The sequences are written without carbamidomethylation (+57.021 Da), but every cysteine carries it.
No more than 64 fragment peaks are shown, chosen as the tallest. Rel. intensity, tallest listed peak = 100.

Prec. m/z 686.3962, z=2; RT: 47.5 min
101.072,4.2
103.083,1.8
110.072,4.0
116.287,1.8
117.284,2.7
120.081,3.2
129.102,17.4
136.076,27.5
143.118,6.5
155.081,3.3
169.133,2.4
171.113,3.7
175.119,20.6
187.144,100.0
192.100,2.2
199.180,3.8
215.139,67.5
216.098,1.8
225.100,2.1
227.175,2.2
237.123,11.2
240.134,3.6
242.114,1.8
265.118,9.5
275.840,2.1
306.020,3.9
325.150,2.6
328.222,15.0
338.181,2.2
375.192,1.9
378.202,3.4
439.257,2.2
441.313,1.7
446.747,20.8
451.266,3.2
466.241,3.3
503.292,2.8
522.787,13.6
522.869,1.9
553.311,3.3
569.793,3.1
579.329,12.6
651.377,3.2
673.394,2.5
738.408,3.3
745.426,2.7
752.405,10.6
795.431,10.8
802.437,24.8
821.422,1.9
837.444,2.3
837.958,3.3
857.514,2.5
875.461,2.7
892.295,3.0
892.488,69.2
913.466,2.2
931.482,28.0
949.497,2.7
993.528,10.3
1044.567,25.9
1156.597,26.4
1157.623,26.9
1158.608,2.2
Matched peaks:
143.118	internal GL-CO
171.113	internal GL
175.119	y1+
187.144	a2+
199.180	internal LI-CO
215.139	b2+
227.175	internal LI
328.222	b3+
466.241	y8++
503.292	y4+
522.787	y9++
579.329	y10++
745.426	y6+
802.437	y7+
913.466	y8-H2O+
931.482	y8+
1044.567	y9+
Sequence: TLILEGLEKAER (prob. 0.99)
Formula: C60H106N16O20
Monoisotopic mass: 1370.7769 Da
Mass error: +0.7 ppm
Matched intensity: 50%
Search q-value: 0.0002
Protein: von Willebrand factor A domain-containing protein 8 (VWA8, A3KMH1)
Position in protein: 172-183
Precursor neutral mass: 1370.778 Da
Probable second peptide in the scan: TIYTPGSTVLYR/2 at m/z 685.87, with y2+ 338.181, b3+ 378.202, y3+ 451.266, y5+ 651.377, y6+ 738.408, y7+ 795.431, y8+ 892.488, y9+ 993.528, y10+ 1156.597

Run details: Organism of origin: Homo sapiens. Conditions of this sample: run type: fraction series; material: kidney cortex biopsy, pooled; fraction: gel slice 05. Digested with trypsin. Instrument of acquisition: Q Exactive HF.